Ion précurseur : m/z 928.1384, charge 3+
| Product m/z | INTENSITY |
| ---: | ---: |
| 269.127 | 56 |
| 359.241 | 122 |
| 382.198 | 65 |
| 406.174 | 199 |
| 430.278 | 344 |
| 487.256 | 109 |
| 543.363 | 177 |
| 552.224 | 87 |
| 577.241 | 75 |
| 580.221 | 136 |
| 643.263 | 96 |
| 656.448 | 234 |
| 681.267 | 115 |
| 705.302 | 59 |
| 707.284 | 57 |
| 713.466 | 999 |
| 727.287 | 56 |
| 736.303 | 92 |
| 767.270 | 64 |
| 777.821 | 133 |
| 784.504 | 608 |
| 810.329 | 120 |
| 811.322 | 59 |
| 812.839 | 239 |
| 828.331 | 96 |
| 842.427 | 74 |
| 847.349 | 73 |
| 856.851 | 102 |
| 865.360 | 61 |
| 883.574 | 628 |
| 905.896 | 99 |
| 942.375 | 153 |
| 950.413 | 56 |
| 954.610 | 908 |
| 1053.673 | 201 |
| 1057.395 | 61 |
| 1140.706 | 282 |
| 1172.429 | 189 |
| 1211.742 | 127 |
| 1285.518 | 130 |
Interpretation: NQYC[Propionamide]TFNDDIQGTASVAVAGLLAALR
Confidence in the match: firm, 99%
Chemical formula: C120H192N34O40S
Mass error: +6.4 ppm
Bonds covered: 19 of 25
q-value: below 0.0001
Order not fixed by the main ion series: N1-Y3, Q11-T13, A24-R26
What each peak is: y3 359.241; y4 430.278; y5 543.363; y6 656.448; y7 713.466; y8 784.504; y9 883.574; y10 954.610; y11 1053.673; y12 1140.706; y13 1211.742; b3 406.174; b4 580.221; b5 681.267; b6 828.331; b7 942.375; b8 1057.395; b9 1172.429; b10 1285.518; b6-H2O 810.329; b6-NH3 811.322; a4 552.224

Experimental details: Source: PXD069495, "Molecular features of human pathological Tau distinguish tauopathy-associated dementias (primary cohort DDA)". Organism: Homo sapiens. Experimental condition: material: cerebral cortex; clinical group: chronic traumatic encephalopathy; extract: sarkosyl-insoluble fraction. Protein cleavage by trypsin. The instrument in this experiment was timsTOF Pro.